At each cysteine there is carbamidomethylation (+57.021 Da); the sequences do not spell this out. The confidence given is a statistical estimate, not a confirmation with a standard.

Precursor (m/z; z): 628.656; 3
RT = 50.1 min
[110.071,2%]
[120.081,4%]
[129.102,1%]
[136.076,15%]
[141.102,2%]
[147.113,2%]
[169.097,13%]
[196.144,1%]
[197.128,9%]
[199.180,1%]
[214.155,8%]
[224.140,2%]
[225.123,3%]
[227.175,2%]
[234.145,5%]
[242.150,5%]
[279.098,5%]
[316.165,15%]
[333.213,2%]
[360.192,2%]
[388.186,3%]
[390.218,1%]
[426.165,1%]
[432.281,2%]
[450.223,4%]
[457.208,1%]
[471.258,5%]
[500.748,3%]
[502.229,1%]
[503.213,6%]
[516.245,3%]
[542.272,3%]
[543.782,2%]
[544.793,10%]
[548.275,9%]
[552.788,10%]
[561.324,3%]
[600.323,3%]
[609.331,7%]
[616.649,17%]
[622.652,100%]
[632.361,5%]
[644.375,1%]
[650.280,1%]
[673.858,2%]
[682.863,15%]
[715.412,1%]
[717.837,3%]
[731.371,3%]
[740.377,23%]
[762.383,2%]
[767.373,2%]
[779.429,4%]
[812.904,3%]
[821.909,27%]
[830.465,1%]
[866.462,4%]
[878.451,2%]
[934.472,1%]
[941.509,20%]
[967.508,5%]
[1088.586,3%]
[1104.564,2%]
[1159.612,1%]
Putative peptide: QLYDFIHTSFAEVVSK
How sure: 99%
Competing matches: none
Modified residues: none
Molecular formula: C88H130N20O26
Matched intensity: 73%
Backbone bonds with an ion: 15 of 15
Measured neutral mass: 1882.946 Da
Order taken from the database: none
Fragment ions:
- y1 +K, 147.113
- y2 +S, 234.145
- y3 +V, 333.213
- y4 +V, 432.281
- y5 +E, 561.324
- y6 +A, 632.361
- y7 +F, 779.429
- y7 2+, 390.218
- y8 +S, 866.462
- y9 +T, 967.508
- y10 +H, 1104.564
- y10 2+, 552.788
- y11 2+ +I, 609.331
- y12 2+ +F, 682.863
- y13 2+ +D, 740.377
- y14 2+ +Y, 821.909
- y14 3+, 548.275
- y15 2+ +L, 878.451
- b2 +QL, 242.150
- y1-H2O, 129.102
- y10-H2O 2+, 543.782
- y11-H2O 2+, 600.323
- y12-H2O 2+, 673.858
- y13-H2O 2+, 731.371
- y14-H2O 2+, 812.904
- b2-H2O, 224.140
- b2-NH3, 225.123
- b3-NH3, 388.186
- b4-H2O, 502.229
- b4-NH3, 503.213
- b5-NH3, 650.280
- b6-H2O, 762.383
- b7-H2O 2+, 450.223
- b8-H2O 2+, 500.748
- b12-H2O 2+, 717.837
- b13-H2O 2+, 767.373
- a2, 214.155
- precursor-H2O 3+, 622.652
- int YD, 279.098
- int YDF, 426.165
- Imm-H, 110.071
- Imm-F, 120.081
- Imm-Y, 136.076

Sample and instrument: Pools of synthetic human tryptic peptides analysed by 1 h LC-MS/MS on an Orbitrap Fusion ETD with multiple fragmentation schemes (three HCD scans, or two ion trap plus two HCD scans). Sample conditions: run type: standard. Fragmentation | HCD. No biological sample was used; the peptides were synthesised.